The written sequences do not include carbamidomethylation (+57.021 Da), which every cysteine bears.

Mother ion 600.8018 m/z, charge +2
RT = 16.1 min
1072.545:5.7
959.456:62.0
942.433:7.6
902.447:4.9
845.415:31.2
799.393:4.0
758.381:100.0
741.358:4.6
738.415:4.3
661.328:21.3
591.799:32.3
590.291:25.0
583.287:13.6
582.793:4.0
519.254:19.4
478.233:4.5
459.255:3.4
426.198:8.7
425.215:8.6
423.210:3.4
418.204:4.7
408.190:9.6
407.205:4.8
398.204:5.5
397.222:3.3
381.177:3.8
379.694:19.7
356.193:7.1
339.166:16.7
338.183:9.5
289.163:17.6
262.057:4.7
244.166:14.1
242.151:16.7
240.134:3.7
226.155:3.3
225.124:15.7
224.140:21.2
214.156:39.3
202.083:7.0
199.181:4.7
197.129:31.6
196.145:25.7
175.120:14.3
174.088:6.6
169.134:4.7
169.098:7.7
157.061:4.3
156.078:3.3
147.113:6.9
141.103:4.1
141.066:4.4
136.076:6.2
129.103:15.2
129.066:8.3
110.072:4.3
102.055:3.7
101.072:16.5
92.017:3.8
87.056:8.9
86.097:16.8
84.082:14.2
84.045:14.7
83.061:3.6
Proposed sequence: QLNSPAATENR, 0.99
Molecular formula: C48H81N17O19; Share of listed intensity explained: 72%; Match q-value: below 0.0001
Marked peaks:
175.12  y1
289.16  y2
418.20  y3
519.25  y4
590.29  y5
661.33  y6
758.38  y7
379.69  y7++
845.42  y8
423.21  y8++
959.46  y9
1072.55  y10
242.15  b2
356.19  b3
741.36  y7-NH3
942.43  y9-NH3
224.14  b2-H2O
225.12  b2-NH3
338.18  b3-H2O
339.17  b3-NH3
425.22  b4-H2O
426.20  b4-NH3
101.07  a1
214.16  a2
591.80  precursor-H2O++
141.10  int(PA-CO)
169.10  int(PA)
174.09  int(NS-CO)
202.08  int(NS)
240.13  int(PAA)
84.05  E-H2O immonium
86.10  L/I immonium
87.06  N immonium
102.06  E immonium

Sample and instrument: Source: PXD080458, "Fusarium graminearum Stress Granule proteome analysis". The sample analysed here came from Fusarium graminearum. Recorded for this sample: extract: stress granule-enriched fraction. The protease used was trypsin. Instrument = Q Exactive.